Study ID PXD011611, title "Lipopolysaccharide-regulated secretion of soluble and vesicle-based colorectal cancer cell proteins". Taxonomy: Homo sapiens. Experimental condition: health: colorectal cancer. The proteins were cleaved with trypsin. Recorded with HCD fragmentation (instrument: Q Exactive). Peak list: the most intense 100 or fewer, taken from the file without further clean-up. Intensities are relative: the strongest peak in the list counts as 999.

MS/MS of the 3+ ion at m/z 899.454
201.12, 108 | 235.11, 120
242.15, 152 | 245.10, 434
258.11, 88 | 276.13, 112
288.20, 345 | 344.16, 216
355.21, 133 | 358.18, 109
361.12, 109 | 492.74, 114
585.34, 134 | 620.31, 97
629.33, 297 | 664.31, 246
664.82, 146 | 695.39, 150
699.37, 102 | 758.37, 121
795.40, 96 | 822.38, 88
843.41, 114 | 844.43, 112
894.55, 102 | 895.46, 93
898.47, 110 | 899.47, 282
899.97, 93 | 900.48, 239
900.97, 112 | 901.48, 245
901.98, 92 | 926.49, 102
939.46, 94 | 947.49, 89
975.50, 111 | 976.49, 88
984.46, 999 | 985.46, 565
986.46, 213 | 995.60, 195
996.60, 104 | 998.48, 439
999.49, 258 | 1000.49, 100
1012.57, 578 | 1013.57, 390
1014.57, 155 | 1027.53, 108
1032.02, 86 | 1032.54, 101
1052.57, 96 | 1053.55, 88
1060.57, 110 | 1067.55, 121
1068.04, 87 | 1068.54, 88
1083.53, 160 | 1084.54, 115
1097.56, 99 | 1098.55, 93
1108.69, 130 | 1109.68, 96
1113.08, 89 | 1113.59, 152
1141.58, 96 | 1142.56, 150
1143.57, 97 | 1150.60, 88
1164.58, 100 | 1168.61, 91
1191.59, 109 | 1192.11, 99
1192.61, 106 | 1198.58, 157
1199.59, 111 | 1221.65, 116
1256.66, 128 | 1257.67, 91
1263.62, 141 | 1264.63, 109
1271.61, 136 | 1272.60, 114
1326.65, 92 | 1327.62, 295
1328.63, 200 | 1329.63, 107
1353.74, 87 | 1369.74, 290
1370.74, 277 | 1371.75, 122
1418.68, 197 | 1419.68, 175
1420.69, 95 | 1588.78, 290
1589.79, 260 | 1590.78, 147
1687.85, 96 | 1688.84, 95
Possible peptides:
* GFLPLSHFLPM[Oxidation]LPM[Oxidation]VPEEPEDLR (prob. 90%)
Mods: oxidation on M11 and oxidation on M14 | Molecular formula: C124H190N28O35S2 | Calculated monoisotopic mass: 2695.3390 Da | Backbone bonds with an ion: 8 of 22 | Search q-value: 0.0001 | Protein: Fibroblast growth factor 19 (FGF19, O95750) | Neutral mass: 2695.340 Da | Order taken from the database: G1-L9, P10-M11, P13-M14, P16-E17, P19-D21, L22-R23
Peak identities: y8 984.46, b9 1012.57, y8 isotope 985.46, b9 isotope 1013.57, y2 288.20, y5 629.33, y11 1327.62, b12 1369.74, b12 isotope 1370.74, y11^2 664.31, internal-PM[Oxidation]V 344.16, y8 2nd isotope 986.46, y11 isotope 1328.63, y9 1083.53, b9 2nd isotope 1014.57, y11^2 isotope 664.82, y11-CH4SO 1263.62, b11 1256.66, b12 2nd isotope 1371.75, y6 758.37, y9 isotope 1084.54, y8^2 492.74, internal-LPM[Oxidation] 358.18, y11-CH4SO isotope 1264.63, y11 2nd isotope 1329.63, b11 isotope 1257.67